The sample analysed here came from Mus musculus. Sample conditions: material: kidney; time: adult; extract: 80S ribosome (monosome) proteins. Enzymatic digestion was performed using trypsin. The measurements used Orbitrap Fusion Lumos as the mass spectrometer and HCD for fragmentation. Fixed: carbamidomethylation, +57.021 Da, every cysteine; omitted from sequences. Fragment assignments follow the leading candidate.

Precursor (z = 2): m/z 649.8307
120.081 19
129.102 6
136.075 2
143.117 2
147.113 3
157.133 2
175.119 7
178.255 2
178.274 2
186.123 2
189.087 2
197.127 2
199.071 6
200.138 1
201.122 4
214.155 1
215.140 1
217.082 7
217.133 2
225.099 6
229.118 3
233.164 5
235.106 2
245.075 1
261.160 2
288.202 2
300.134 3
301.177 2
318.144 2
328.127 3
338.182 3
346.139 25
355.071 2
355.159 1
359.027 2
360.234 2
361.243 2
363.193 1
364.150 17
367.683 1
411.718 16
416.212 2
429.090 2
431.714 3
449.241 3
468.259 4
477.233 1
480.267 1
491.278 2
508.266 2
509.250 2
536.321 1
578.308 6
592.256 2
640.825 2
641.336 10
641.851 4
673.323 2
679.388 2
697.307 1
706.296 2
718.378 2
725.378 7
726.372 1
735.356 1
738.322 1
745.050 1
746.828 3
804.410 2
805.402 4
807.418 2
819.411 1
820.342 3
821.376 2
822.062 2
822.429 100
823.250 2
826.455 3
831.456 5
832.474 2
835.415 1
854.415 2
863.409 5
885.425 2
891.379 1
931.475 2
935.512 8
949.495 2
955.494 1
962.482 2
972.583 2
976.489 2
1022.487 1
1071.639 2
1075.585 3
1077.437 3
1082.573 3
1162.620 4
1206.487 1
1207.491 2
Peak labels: y1 175.119; y3 360.234; y4 491.278; y5 578.308; y6 725.378; y6++ 363.193; y7 822.429; y7++ 411.718; y8 935.512; y8++ 468.259; y9 1082.573; b2 217.082; b3 364.150; b4 477.233; y7-H2O 804.410; y7-NH3 805.402; b2-H2O 199.071; b3-H2O 346.139; a2 189.087; a4 449.241; parent-H2O++ 640.825; internal-GK 186.123; internal-FL-CO 233.164; internal-SF 235.106; internal-FL 261.160; imm. F 120.081
Match: ESFLPFSMGKR 0.99
Modifications: none
Formula: C59H91N15O16S
Calculated mass: 1297.6489 Da
Bonds covered: 8 of 10
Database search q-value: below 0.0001
Measured neutral mass: 1297.647 Da
Order not fixed by the main ion series: E1-S2, G9-K10
Probable co-eluting peptide: HSLMPMLETLK (2+), giving y1 147.113; b2 225.099; b3 338.182; y3 361.243; y9 1075.585; y10 1162.620